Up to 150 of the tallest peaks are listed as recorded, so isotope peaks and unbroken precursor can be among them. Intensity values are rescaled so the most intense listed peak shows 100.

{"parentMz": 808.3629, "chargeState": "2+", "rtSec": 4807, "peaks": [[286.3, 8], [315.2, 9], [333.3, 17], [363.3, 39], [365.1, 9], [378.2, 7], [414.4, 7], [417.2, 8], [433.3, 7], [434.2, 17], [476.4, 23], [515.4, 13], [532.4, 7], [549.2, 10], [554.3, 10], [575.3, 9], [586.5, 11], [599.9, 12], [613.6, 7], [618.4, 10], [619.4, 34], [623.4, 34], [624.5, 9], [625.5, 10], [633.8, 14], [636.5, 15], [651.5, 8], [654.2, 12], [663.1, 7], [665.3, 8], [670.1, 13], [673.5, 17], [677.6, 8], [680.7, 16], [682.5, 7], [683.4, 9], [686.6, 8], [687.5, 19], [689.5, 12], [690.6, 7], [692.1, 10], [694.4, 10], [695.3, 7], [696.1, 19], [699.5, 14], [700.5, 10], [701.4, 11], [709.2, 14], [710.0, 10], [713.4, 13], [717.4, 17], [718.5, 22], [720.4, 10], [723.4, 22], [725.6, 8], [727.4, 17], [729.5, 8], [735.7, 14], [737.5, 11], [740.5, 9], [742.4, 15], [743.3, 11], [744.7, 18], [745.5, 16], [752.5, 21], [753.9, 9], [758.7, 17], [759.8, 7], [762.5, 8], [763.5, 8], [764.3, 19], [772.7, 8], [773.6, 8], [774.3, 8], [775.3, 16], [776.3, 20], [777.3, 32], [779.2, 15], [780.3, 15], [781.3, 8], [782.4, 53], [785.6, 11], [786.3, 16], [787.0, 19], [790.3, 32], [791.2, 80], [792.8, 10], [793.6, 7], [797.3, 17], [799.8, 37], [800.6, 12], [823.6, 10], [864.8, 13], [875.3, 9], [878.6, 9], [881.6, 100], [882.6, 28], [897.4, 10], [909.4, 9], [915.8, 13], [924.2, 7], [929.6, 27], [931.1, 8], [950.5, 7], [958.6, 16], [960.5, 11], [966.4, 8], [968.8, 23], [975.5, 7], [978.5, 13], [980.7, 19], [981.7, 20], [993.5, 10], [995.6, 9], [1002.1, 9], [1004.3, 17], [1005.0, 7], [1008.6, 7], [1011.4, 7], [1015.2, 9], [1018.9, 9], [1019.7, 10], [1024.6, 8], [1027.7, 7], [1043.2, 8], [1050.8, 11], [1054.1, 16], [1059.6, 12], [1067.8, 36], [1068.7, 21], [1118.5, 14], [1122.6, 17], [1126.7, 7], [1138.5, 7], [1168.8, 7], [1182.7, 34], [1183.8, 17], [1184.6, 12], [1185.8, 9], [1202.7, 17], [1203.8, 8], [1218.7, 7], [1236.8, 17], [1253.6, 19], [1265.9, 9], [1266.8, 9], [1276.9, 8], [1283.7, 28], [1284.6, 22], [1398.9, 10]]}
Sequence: W[+31.9898]NTDSVEEFLSEK, 90%
Modified residues: dioxidation on W1; Molecular formula: C70H102N16O28; Precursor mass error: +3.9 ppm; Matched intensity: 27%; Source protein: Selenoprotein F (SELENOF, O60613); Residues: 149-161; Taxon: Homo sapiens; Measured neutral mass: 1614.711 Da; Order not shown by the fragments: W1-N2, S11-K13
Ion assignments:
| m/z | ion |
|---|---|
| 315.2 | b2-18 |
| 333.3 | b2 |
| 363.3 | y3 |
| 417.2 | b3-17 |
| 434.2 | b3 |
| 476.4 | y4 |
| 532.4 | b4-17 |
| 549.2 | b4 |
| 618.4 | b5-18 |
| 623.4 | y5 |
| 624.5 | y5 13C |
| 752.5 | y6 |
| 799.8 | parent-18(2+) |
| 881.6 | y7 |
| 882.6 | y7 13C |
| 975.5 | b8-18 |
| 980.7 | y8 |
| 993.5 | b8 |
| 1067.8 | y9 |
| 1068.7 | y9 13C |
| 1182.7 | y10 |
| 1183.8 | y10 13C |
| 1253.6 | b10 |
| 1283.7 | y11 |
| 1284.6 | y11 13C |

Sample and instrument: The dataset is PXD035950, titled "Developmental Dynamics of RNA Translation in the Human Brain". The sample comes from Homo sapiens. Sample conditions: material: neurons. The protease here was trypsin. Data were collected with CID fragmentation on LTQ Orbitrap Velos. Fragment tolerance: 0.5 m/z.